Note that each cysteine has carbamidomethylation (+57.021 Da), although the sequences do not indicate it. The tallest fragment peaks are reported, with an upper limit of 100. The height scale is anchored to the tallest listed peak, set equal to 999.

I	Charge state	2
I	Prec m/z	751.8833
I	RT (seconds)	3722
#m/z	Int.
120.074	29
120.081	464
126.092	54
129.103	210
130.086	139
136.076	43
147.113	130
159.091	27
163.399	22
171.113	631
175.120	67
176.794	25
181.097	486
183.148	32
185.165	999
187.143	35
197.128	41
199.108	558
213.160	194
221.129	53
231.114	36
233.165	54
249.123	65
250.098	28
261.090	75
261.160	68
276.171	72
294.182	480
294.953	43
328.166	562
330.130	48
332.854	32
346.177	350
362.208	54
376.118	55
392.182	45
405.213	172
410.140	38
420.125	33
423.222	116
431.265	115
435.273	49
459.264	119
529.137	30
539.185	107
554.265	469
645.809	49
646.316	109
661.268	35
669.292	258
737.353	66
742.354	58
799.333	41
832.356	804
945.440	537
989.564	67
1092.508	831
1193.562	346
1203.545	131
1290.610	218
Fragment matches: {"a2": 185.165, "y8": 1092.508, "y6": 832.356, "int PT-CO": 171.113, "int PTF-H2O": 328.166, "int PT": 199.108, "y7": 945.440, "int PT-H2O": 181.097, "y2": 294.182, "y4": 554.265, "imm F": 120.081, "int PTF": 346.177, "y9": 1193.562, "y5": 669.292, "y10": 1290.610, "y1-H2O": 129.103, "b2": 213.160, "y3-H2O": 405.213, "y1-NH3": 130.086, "y1": 147.113, "int PTFL": 459.264, "y3": 423.222, "int YDME": 539.185, "int ME": 261.090, "y2-H2O": 276.171, "int FL": 261.160, "int PTFLYD": 737.353, "int TF": 249.123, "int DME": 376.118, "int TFL": 362.208, "int FL-CO": 233.165, "int TF-CO": 221.129, "y10++": 645.809, "int LYD": 392.182, "imm Y": 136.076, "int VP": 197.128, "int YDM": 410.140, "int TF-H2O": 231.114}
Proposed peptide: IVPTFLYDMEFK
How sure: 0.99
Formula: C73H107N13O19S
Taxon: Homo sapiens
Measured neutral mass: 1501.752 Da

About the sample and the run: The material is from Homo sapiens. Fragmentation type: HCD.